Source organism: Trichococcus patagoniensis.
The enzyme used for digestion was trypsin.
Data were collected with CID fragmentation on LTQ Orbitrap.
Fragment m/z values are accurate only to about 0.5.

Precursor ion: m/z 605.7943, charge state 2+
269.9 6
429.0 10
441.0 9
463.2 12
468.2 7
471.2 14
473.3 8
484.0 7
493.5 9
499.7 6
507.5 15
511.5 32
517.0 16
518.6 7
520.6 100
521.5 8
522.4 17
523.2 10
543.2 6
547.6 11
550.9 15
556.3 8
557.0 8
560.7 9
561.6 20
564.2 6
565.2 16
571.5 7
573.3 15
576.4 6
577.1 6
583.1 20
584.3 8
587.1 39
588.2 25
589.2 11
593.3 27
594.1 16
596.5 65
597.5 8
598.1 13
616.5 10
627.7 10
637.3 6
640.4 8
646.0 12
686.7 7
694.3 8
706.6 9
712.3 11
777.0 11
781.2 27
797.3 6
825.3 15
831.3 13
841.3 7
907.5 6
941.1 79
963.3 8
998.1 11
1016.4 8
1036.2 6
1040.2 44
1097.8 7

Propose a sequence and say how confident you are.
- AVVC(cam)SEPYSAK (98%)

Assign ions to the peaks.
[(269.9, "b3"), (468.2, "y4"), (471.2, "y8++"), (511.5, "y9-H2O++"), (517.0, "b5"), (520.6, "y9++"), (565.2, "y5"), (596.5, "precursor-H2O++"), (646.0, "b6"), (694.3, "y6"), (781.2, "y7"), (941.1, "y8"), (1036.2, "a10"), (1040.2, "y9")]

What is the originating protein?
Ribose-5-phosphate isomerase (C8U37_11645, A0A2T5IFT4), residues 83 to 93.

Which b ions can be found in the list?
b3, b5 and b6.

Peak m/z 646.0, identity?
m/z 646.0 is assigned as b6, that is, the first 6 residues (AVVCSE), charge 1+.